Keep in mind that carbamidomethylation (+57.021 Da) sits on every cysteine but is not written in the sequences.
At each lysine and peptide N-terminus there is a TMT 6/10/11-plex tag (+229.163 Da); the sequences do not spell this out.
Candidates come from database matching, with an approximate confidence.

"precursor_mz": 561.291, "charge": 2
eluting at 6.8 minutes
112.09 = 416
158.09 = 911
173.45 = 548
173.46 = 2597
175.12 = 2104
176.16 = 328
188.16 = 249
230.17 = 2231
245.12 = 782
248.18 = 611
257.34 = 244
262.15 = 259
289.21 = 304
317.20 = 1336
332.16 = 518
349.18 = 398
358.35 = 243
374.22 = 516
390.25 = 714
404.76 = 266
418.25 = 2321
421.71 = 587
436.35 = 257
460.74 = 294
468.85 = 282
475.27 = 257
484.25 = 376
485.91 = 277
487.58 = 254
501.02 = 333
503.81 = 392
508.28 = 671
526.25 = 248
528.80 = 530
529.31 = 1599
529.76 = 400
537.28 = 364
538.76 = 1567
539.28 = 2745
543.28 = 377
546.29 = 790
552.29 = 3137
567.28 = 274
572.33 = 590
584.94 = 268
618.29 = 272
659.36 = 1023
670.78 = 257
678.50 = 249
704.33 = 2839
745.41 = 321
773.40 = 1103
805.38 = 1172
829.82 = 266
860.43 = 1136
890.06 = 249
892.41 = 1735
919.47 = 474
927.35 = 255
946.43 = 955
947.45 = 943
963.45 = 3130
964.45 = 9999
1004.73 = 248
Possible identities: {"STPGSNSSR": "99%"}
Mods: only the fixed ones
Chemical formula: C41[13C]4H77N14[15N]O18
Theoretical neutral mass: 1120.5676 Da
Organism: Homo sapiens
Residues whose order the peaks leave open: P3-G4
Marked peaks:
- immonium R-NH3, 112.09
- y(1)-NH3, 158.09
- y(1), 175.12
- cleaved tag, 230.17
- y(2)-NH3, 245.12
- y(2), 262.15
- a(1), 289.21
- b(1), 317.20
- y(3)-NH3, 332.16
- y(3), 349.18
- a(2), 390.25
- b(2), 418.25
- parent-H2O 2+, 552.29
- b(4), 572.33
- b(5), 659.36
- y(7), 704.33
- a(6), 745.41
- b(6), 773.40
- y(8), 805.38
- b(7), 860.43

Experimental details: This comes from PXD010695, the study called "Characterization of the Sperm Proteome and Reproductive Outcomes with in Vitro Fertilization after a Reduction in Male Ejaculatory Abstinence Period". The sample was taken from Homo sapiens. Sperm proteins digested with trypsin; label-free LC-MS/MS proteomics and analysis of lysine modifications (trimethyl, butyryl, propionyl, malonyl). Protein cleavage by trypsin. Peptides were fragmented with HCD and the spectra were recorded on Orbitrap Fusion.